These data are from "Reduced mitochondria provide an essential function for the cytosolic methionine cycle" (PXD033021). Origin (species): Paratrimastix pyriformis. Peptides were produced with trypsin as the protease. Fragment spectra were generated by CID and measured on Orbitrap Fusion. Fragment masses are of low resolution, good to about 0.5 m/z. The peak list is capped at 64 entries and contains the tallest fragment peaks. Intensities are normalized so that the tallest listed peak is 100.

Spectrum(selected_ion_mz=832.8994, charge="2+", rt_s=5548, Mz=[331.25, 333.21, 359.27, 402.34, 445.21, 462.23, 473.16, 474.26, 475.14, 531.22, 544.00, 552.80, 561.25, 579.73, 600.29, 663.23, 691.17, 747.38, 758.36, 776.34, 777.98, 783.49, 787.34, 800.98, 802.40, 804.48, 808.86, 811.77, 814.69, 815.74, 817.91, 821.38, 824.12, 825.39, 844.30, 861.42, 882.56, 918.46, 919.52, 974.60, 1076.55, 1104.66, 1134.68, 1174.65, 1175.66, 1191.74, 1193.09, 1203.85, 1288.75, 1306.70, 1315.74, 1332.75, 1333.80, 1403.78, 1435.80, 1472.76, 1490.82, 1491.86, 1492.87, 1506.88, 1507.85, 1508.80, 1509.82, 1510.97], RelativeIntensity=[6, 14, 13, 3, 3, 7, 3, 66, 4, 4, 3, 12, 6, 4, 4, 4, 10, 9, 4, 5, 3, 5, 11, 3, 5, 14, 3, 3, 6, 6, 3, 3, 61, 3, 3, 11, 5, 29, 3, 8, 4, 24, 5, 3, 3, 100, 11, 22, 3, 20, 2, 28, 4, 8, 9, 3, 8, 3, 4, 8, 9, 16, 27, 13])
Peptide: [TMT6plex]-EDGC[Carbamidomethyl]LNWVEASR
ID confidence: high
PTMs: a TMT 6/10/11-plex tag on the N-terminus and carbamidomethylation on C4
Formula: C67[13C]4H110N19[15N]O24S
Monoisotopic mass: 1663.7827 Da
Precursor error: +0.9 ppm
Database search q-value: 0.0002
Taxon: Paratrimastix pyriformis
Interpreted peaks: y3 333.21; y4 462.23; y5 561.25; y6 747.38; y7 861.42; y8 974.60; y9 1134.68; y10 1191.74; y11 1306.70; b1 359.27; b2 474.26; b3 531.22; b4 691.17; b5 804.48; b6 918.46; b7 1104.66; b8 1203.85; b9 1332.75; b10 1403.78; b11 1490.82; y4-17 445.21; y10-17 1174.65; y11-18 1288.75; b9-17 1315.74; b11-18 1472.76; a1 331.25; a5 776.34; a7 1076.55; a8 1175.66; p-18^2 824.12; b2 13C 475.14; b6 13C 919.52; b9 13C 1333.80; b11 13C 1491.86